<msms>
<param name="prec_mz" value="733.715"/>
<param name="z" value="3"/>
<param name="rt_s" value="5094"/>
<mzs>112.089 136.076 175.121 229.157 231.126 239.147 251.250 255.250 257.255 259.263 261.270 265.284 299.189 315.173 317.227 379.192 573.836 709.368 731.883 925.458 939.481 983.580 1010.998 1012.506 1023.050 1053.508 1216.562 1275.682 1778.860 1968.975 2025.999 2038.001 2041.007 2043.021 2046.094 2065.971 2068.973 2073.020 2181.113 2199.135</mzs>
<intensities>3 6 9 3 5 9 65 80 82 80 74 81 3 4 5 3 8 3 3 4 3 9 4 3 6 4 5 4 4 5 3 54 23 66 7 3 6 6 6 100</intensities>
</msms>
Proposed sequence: (tmtpro)-MK(tmtpro)DYESQSNSVFR (high)
Modifications: a TMTpro tag on the N-terminus and a TMTpro tag on K2
Calculated mass: 2198.1287 Da
Share of listed intensity explained: 18%
Bonds covered: 7 of 12
Neutral mass: 2198.123 Da
Peak annotations:
136.076,Y immonium
175.121,y1
573.836,b4 2+
709.368,y6
939.481,b11 2+
983.580,b3
1053.508,y9
1216.562,y10
1275.682,b5
1778.860,b10
2199.135,precursor

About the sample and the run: The sample is from Cricetulus griseus. Sample conditions: run type: fraction series; strain: CHO-K1 GS; material: cells; extract: tryptic peptides, high pH reversed-phase fraction; fraction: fraction 3. The digestion used trypsin. MS used: timsTOF Pro.